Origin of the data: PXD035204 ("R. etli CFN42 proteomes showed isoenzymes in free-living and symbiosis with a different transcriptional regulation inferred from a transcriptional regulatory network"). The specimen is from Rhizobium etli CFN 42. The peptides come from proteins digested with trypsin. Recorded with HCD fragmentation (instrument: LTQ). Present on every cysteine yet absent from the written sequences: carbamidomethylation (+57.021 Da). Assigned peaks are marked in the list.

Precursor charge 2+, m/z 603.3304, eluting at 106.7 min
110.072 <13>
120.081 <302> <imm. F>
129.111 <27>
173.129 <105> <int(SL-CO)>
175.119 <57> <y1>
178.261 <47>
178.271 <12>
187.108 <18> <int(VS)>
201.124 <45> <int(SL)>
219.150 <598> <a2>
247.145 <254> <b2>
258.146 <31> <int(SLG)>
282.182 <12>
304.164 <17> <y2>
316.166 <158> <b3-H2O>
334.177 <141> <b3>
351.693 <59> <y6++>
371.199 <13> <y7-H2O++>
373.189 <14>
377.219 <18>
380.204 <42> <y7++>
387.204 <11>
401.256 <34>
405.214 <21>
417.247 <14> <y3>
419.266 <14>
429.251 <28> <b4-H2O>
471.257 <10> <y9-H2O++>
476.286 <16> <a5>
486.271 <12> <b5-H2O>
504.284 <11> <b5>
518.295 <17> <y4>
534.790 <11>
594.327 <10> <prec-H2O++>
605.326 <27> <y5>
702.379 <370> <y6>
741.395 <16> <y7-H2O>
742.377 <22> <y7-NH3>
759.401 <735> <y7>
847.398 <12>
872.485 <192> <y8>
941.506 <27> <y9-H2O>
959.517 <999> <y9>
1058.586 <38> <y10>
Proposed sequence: FVSLGPSTLER
Confidence: 99%
Modifications: none; Calculated mass: 1204.6452 Da; Share of listed intensity explained: 95%; Bond coverage: 10 of 10; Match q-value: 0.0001; Source protein: 3-deoxy-manno-octulosonate cytidylyltransferase (kdsB, Q2KDX9); Position in protein: 195-205; Order not fixed by the main ion series: none